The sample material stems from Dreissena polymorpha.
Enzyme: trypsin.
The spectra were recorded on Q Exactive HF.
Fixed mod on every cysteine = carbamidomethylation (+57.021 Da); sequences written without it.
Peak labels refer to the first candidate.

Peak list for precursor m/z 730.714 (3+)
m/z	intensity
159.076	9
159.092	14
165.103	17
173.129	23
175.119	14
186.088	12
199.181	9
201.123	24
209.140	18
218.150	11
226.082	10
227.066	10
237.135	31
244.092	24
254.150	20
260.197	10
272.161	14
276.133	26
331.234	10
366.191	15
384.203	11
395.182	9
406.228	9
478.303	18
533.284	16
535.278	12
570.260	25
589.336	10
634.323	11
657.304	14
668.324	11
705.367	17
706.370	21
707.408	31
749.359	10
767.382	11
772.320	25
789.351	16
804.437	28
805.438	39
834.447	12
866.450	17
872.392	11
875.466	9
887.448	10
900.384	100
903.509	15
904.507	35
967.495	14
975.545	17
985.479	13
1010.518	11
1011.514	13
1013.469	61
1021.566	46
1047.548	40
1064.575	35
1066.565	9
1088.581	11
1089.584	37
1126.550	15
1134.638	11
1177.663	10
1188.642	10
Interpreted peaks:
260.197,y2+
331.234,y3+
478.303,y4+
707.408,y6+
1064.575,y9+
1177.663,y10+
589.336,y10++
237.135,b2+
384.203,b3+
570.260,b5+
657.304,b6+
772.320,b7+
900.384,b8+
1013.469,b9+
1126.550,b10+
1047.548,y9-NH3+
866.450,y15-H2O++
366.191,b3-H2O+
209.140,a2+
872.392,a8+
985.479,a9+
244.092,DQ internal
276.133,QF internal
ID: HVFGESDQLIGEK(carb)TQFALK
Estimated confidence: fairly confident, 85%
Modified residues: carbamylation on K13; Formula: C98H152N26O31; Theoretical neutral mass: 2189.1117 Da; Bond coverage: 12 of 18; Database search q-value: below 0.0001; Protein: Triosephosphate isomerase (DPMN_130330, A0A9D4H4Y6); Location: 101-119; Taxon: Dreissena polymorpha; Precursor neutral mass: 2189.120 Da